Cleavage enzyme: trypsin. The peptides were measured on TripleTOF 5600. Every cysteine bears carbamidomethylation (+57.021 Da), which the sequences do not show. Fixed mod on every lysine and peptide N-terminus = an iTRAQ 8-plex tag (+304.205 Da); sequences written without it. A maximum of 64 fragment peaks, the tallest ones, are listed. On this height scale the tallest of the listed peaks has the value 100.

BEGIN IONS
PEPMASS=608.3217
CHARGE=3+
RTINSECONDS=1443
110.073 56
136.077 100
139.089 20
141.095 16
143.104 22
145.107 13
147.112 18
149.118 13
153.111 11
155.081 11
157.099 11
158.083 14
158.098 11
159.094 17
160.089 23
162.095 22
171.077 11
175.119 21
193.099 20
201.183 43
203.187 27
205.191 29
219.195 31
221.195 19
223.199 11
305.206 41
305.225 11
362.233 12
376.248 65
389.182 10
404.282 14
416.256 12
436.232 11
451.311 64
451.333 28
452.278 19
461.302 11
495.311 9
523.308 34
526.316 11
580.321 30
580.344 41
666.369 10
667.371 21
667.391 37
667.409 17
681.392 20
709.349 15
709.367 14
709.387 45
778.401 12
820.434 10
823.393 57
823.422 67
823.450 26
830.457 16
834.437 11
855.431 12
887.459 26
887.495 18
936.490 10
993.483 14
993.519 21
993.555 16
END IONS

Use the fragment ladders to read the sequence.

The uncharged mass of the precursor at m/z 608.3217 (3+) is 1821.943 Da.

With water plus a proton (19.018) as the starting point, the y ladder from the C-terminus reads:
y1 451.311: +432.293 = K(+304.21)
y3 667.391: +216.080 = a mass that would fit D + T, or E + S
y4 830.457: +163.066 = Y
Going from the last y ion to the whole peptide (MH+): 992.49 = an open gap

b series, N-terminal residue first, counted from a proton (1.007):
b1 376.248: +375.241 = A with the terminal +304.21
b2 523.308: +147.060 = F
b3 580.344: +57.036 = G
b4 709.387: +129.043 = E
b5 823.422: +114.035 = N
b7 993.519: +170.097 = a mass that would fit A + V, or G + L/I

What the steps support is AFGEN[170.097]Y[216.080]K; they leave the rest open.

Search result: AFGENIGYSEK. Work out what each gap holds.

Gap 170.097 -> IG (170.106)
Gap 216.080 -> SE (216.075)
Total: 1821.972 Da calculated, 1821.943 Da from the precursor.

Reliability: 90%
Fragment ions: {"Imm-Y": 136.077, "b1": 376.248, "y1": 451.311, "b2": 523.308, "b3": 580.344, "y3": 667.391, "b4": 709.387, "b5": 823.422, "y4": 830.457, "b7": 993.519}